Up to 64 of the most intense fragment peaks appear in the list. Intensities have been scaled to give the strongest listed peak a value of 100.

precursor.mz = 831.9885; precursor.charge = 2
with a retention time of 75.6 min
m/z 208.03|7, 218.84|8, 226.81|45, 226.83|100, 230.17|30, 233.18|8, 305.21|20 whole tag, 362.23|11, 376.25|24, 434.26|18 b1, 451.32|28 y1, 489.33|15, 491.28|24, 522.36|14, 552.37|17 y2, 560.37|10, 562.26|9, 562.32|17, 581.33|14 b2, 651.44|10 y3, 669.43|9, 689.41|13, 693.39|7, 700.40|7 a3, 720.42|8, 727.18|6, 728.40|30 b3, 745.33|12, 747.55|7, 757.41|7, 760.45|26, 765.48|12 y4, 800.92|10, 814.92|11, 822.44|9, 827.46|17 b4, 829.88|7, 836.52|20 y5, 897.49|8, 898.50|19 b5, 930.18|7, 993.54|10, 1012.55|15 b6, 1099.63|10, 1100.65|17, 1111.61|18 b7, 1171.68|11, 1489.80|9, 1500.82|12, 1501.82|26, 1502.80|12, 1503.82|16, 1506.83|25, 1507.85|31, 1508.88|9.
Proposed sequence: [+304.2071]-EFFVANVTK[+304.2071], 0.99
Mods: a TMTpro tag on the N-terminus and a TMTpro tag on K9
Calculated mass: 1661.9638 Da
Intensity explained: 27%
Bonds covered: 8 of 8
Source protein: Succinate dehydrogenase subunit B (sdhB, Q6MRP9)
Species: Bdellovibrio bacteriovorus
Order not fixed by the main ion series: none

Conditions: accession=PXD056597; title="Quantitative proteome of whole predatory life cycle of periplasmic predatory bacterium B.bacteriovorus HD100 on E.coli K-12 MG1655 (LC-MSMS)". Organism of origin: Bdellovibrio bacteriovorus HD100. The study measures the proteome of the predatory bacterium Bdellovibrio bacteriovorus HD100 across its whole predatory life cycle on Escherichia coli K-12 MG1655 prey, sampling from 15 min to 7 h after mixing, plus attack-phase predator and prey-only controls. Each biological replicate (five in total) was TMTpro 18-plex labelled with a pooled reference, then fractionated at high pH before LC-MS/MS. Sample conditions: strain: HD100 and K-12 MG1655; material: cell pellet; genotype: wild type; medium: Ca/HEPES buffer. Digestion of the proteins employed trypsin. The mass spectrometer was Orbitrap Fusion Lumos.